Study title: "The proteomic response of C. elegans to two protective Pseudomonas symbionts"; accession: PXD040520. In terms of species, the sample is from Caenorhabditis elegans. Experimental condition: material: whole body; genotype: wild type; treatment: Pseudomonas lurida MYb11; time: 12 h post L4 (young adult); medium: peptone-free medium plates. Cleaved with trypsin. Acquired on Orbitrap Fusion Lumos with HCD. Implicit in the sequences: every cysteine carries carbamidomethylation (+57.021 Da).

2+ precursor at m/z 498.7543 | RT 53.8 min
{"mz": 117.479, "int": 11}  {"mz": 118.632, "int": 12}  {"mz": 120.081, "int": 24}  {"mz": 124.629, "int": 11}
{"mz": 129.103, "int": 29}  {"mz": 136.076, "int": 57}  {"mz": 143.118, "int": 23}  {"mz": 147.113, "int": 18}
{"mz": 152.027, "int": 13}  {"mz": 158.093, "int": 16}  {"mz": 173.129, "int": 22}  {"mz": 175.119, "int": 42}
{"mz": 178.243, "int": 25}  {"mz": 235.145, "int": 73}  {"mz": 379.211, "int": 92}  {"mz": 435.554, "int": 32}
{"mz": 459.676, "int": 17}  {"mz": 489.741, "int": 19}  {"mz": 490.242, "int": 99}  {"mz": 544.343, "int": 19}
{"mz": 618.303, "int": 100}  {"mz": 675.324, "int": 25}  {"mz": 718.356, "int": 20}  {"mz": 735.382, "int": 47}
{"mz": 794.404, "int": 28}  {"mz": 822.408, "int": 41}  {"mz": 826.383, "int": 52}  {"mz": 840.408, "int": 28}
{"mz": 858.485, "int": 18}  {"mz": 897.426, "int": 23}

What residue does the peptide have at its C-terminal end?
R (arginine).

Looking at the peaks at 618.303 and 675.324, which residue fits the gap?
The peaks are 57.021 apart, matching glycine (G) with residue mass 57.021.

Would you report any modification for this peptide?
No modifications to list.

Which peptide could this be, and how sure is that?
RFQADGFR (95%)

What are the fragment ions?
imm(F) (120.081) | y1-NH3 (158.093) | y1 (175.119) | y3 (379.211) | precursor-NH3^2 (490.242) | b5 (618.303) | b6 (675.324) | y7 (840.408)

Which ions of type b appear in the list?
b5 and b6.